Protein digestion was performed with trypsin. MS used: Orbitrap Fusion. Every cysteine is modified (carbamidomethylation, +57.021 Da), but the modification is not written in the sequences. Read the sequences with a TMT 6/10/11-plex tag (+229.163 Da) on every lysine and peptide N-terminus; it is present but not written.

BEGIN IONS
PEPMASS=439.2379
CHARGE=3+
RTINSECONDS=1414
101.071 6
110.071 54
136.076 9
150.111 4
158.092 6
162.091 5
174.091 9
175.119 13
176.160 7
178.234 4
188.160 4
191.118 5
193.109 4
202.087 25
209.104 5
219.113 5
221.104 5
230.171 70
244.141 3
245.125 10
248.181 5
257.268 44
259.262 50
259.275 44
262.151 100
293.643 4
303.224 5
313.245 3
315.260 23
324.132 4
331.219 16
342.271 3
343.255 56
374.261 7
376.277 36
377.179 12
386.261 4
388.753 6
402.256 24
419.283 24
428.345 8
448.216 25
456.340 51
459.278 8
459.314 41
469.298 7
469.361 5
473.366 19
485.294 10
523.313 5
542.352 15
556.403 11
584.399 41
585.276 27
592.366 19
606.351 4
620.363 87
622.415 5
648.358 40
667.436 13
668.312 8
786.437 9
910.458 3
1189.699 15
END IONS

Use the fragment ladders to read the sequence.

From precursor m/z 439.2379 and charge 3+, the neutral mass comes to 1314.692 Da.

y-ion series, C-terminus onward, starting at 19.018 (water plus a proton):
y1 175.119: +156.101 = R
y2 262.151: +87.032 = S
y3 377.179: +115.028 = tentatively D
y4 448.216: +71.037 = A
y5 585.276: +137.060 = H
The last y ion falls 730.42 short of MH+, which corresponds to an unread stretch

We read the b series from the N-terminus, starting from a proton (1.007):
b1 343.255: +342.248 = L/I with the terminal +229.16
b2 456.340: +113.085 = L/I
b3 584.399: +128.059 = Q

The complement of y 585.276 lies 147.03 from b 584.399: M(+15.99)

Reading, N- to C-terminus: LLQM(+15.99)HA[115.028]SR (unresolved stretches are given as masses). L = Leu or Ile.

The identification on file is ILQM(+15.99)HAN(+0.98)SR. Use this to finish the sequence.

The gap of 115.028 is N(+0.98), calculated 115.027.
The peptide's calculated mass is 1314.692 Da.

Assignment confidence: 0.99
Identified fragments: 101.071 Imm-Q | 110.071 Imm-H | 158.092 y1-NH3 | 175.119 y1 | 230.171 cleaved tag | 244.141 y2-H2O | 245.125 y2-NH3 | 262.151 y2 | 315.260 a1 | 324.132 int. HAN(+0.98) | 343.255 b1 | 377.179 y3 | 428.345 a2 | 448.216 y4 | 456.340 b2 | 556.403 a3 | 584.399 b3 | 585.276 y5 | 667.436 b4-CH4SO | 668.312 y6-CH4SO